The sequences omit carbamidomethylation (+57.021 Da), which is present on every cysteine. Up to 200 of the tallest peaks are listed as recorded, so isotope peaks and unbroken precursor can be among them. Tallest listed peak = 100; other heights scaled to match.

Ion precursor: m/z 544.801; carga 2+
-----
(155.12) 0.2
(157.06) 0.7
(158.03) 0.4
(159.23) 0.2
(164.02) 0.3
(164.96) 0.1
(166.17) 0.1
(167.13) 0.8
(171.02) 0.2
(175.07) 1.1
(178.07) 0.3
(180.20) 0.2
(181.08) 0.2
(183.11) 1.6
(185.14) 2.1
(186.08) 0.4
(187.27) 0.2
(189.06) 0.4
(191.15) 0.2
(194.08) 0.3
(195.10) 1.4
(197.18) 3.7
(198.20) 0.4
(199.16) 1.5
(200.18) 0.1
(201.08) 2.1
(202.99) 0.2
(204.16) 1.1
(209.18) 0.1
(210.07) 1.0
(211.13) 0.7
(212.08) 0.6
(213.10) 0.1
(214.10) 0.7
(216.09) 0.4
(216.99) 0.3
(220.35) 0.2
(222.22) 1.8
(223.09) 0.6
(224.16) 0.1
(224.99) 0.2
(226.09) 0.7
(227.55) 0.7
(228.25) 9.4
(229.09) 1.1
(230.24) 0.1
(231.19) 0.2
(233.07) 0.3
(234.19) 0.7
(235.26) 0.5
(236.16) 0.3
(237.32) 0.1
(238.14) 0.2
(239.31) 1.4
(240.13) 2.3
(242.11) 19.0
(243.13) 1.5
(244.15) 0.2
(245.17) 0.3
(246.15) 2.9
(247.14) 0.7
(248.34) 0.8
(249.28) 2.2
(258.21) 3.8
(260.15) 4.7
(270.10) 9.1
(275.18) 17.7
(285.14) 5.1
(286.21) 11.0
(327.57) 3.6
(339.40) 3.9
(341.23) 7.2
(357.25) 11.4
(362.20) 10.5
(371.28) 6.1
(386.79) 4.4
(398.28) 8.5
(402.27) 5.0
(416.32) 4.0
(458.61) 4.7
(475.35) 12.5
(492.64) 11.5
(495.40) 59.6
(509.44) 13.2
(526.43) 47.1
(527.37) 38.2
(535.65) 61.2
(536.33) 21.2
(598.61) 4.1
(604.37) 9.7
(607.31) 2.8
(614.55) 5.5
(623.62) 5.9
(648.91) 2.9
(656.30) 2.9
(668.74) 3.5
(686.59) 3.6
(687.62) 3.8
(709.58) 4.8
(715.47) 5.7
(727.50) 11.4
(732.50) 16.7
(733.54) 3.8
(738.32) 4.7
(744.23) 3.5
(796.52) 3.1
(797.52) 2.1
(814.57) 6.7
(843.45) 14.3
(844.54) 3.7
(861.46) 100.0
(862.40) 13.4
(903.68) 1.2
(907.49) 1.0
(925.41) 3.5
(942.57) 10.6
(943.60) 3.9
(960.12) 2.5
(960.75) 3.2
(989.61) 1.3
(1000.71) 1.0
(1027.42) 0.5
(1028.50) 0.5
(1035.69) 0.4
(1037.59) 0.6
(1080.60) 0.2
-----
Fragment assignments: 275.18 (y2) | 362.20 (y3) | 475.35 (y4) | 604.37 (y5) | 732.50 (y6) | 861.46 (y7) | 495.40 (y8++) | 228.25 (b2) | 357.25 (b3) | 727.50 (b6) | 814.57 (b7) | 942.57 (b8) | 258.21 (y2-NH3) | 715.47 (y6-NH3) | 843.45 (y7-H2O) | 339.40 (b3-H2O) | 709.58 (b6-H2O) | 796.52 (b7-H2O) | 535.65 (prec-H2O++) | 733.54 (y6 iso1) | 862.40 (y7 iso1) | 943.60 (b8 iso1)
Peptide matches:
- VKEQELSQK, 99%
PTMs: none
Formula: C46H81N13O17
Share of listed intensity explained: 54%
From protein: Uncharacterized protein (NWMN_1631, A0A0H3KH29)
Location: 59-67
Species: Staphylococcus aureus
Residues whose order the peaks leave open: none

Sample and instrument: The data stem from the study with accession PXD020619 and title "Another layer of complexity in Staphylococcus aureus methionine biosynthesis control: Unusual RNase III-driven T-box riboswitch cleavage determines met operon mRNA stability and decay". The biological source of the sample is Staphylococcus aureus subsp. aureus str. Newman. Experimental condition: strain: Newman; material: cells; medium: chemically defined medium without methionine; treatment: methionine addition after methionine deprivation; dose: 10 mM methionine. The protein sample was treated with trypsin for digestion. Fragments were measured at unit resolution, so match them within 0.5 m/z.